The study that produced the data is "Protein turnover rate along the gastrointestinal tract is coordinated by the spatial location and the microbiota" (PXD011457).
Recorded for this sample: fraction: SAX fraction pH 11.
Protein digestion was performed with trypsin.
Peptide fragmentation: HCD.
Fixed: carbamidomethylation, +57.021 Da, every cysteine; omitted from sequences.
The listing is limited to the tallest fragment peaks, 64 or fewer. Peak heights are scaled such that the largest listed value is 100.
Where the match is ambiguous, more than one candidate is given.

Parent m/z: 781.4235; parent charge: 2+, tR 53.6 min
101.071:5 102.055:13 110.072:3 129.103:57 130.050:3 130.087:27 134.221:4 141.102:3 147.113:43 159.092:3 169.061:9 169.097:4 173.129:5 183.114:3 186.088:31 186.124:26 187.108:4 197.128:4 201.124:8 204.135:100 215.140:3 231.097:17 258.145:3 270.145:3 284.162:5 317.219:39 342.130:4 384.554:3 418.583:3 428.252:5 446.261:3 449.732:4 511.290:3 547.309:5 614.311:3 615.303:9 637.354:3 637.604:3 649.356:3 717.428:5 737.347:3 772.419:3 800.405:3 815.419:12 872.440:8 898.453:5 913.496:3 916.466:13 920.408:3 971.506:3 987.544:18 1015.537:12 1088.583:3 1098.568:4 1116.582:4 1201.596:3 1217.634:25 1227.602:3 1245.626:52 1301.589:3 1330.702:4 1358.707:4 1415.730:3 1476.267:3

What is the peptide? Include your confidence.
GQICRVTTVTEIGK, probability 0.99

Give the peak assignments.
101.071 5 Q immonium
102.055 13 E immonium
110.072 3 unknown
129.103 57 y1-18
130.050 3 unknown
130.087 27 y1-17
134.221 4 unknown
141.102 3 unknown
147.113 43 y1
159.092 3 unknown
169.061 9 b2-17
169.097 4 unknown
173.129 5 int VT-28
183.114 3 int VT-18
186.088 31 b2
186.124 26 y2-18
187.108 4 y2-17
197.128 4 unknown
201.124 8 int VT
204.135 100 y2
215.140 3 unknown
231.097 17 int TE
258.145 3 unknown
270.145 3 unknown
284.162 5 unknown
317.219 39 y3
342.130 4 unknown
384.554 3 unknown
418.583 3 unknown
428.252 5 y4-18
446.261 3 y4
449.732 4 b8-18^2
511.290 3 unknown
547.309 5 y5
614.311 3 b11-18^2
615.303 9 b5
637.354 3 unknown
637.604 3 unknown
649.356 3 unknown
717.428 5 unknown
737.347 3 unknown
772.419 3 p-18^2
800.405 3 unknown
815.419 12 b7
872.440 8 unknown
898.453 5 b8-18
913.496 3 unknown
916.466 13 b8
920.408 3 unknown
971.506 3 unknown
987.544 18 a9
1015.537 12 b9
1088.583 3 a10
1098.568 4 b10-18
1116.582 4 b10
1201.596 3 unknown
1217.634 25 a11
1227.602 3 unknown
1245.626 52 b11
1301.589 3 unknown
1330.702 4 unknown
1358.707 4 b12
1415.730 3 b13
1476.267 3 unknown

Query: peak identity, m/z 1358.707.
The peak at m/z 1358.707 is the ion b12, which here means the first 12 residues (GQICRVTTVTEI), charge 1+.

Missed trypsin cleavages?
missed=1; after R5.

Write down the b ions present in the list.
b2, b5, b7, b8, b9, b10, b11, b12 and b13.

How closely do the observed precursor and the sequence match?
Referenced to the computed m/z of 781.4220, the error is +2.0 ppm.